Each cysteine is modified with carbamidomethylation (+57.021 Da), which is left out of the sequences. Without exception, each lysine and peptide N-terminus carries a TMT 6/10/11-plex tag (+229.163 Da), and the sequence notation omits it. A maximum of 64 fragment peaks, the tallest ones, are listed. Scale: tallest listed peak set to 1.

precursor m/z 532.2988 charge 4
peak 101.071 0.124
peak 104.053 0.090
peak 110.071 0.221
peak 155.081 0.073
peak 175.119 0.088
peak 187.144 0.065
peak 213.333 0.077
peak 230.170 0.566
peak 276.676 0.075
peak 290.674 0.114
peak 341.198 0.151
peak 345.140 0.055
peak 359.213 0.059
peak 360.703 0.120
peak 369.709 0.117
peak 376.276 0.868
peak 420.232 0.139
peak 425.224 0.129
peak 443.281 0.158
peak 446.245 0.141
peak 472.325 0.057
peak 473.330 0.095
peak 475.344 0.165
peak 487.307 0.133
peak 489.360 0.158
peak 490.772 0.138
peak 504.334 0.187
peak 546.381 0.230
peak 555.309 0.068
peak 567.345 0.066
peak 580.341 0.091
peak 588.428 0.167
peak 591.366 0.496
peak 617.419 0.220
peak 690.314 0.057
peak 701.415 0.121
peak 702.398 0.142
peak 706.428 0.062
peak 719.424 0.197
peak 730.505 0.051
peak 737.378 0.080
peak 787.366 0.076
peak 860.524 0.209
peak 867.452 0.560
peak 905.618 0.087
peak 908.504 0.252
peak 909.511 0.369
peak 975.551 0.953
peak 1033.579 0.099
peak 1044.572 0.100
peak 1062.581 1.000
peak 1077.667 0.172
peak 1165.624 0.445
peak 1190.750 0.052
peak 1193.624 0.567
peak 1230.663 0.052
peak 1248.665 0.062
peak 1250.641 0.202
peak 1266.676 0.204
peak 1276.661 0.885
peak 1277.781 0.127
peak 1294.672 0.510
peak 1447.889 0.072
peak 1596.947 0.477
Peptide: KGTDDSMTLQSQK, almost certain, 99%
Modified residues: only the fixed ones
Formula: C81[13C]12H159N20[15N]3O30S
Error: +0.2 ppm
Explained intensity: 56%
Bonds covered: 9 of 12
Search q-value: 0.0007
Precursor neutral mass: 2125.166 Da
Order taken from the database: K1-D4
Fragment matches:
peak 101.071 0.124 (immonium Q)
peak 104.053 0.090 (immonium M)
peak 110.071 0.221 (n/a)
peak 155.081 0.073 (n/a)
peak 175.119 0.088 (n/a)
peak 187.144 0.065 (n/a)
peak 213.333 0.077 (n/a)
peak 230.170 0.566 (intact tag)
peak 276.676 0.075 (n/a)
peak 290.674 0.114 (n/a)
peak 341.198 0.151 (n/a)
peak 345.140 0.055 (n/a)
peak 359.213 0.059 (n/a)
peak 360.703 0.120 (n/a)
peak 369.709 0.117 (n/a)
peak 376.276 0.868 (y1)
peak 420.232 0.139 (n/a)
peak 425.224 0.129 (n/a)
peak 443.281 0.158 (n/a)
peak 446.245 0.141 (n/a)
peak 472.325 0.057 (n/a)
peak 473.330 0.095 (n/a)
peak 475.344 0.165 (n/a)
peak 487.307 0.133 (y2-17)
peak 489.360 0.158 (n/a)
peak 490.772 0.138 (n/a)
peak 504.334 0.187 (y2)
peak 546.381 0.230 (n/a)
peak 555.309 0.068 (n/a)
peak 567.345 0.066 (n/a)
peak 580.341 0.091 (n/a)
peak 588.428 0.167 (n/a)
peak 591.366 0.496 (y3)
peak 617.419 0.220 (n/a)
peak 690.314 0.057 (n/a)
peak 701.415 0.121 (y4-18)
peak 702.398 0.142 (y4-17)
peak 706.428 0.062 (n/a)
peak 719.424 0.197 (y4)
peak 730.505 0.051 (n/a)
peak 737.378 0.080 (n/a)
peak 787.366 0.076 (n/a)
peak 860.524 0.209 (b4)
peak 867.452 0.560 (n/a)
peak 905.618 0.087 (n/a)
peak 908.504 0.252 (n/a)
peak 909.511 0.369 (n/a)
peak 975.551 0.953 (b5)
peak 1033.579 0.099 (n/a)
peak 1044.572 0.100 (b6-18)
peak 1062.581 1.000 (b6)
peak 1077.667 0.172 (n/a)
peak 1165.624 0.445 (a7)
peak 1190.750 0.052 (n/a)
peak 1193.624 0.567 (b7)
peak 1230.663 0.052 (n/a)
peak 1248.665 0.062 (n/a)
peak 1250.641 0.202 (n/a)
peak 1266.676 0.204 (a8)
peak 1276.661 0.885 (b8-18)
peak 1277.781 0.127 (n/a)
peak 1294.672 0.510 (b8)
peak 1447.889 0.072 (n/a)
peak 1596.947 0.477 (n/a)

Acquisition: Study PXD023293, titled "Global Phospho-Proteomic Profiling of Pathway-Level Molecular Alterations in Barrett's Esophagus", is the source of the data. Species sampled: Homo sapiens. The digestion used trypsin. The spectra were recorded on Q Exactive HF-X. Charge deconvolution was applied to those fragments whose charge was readable.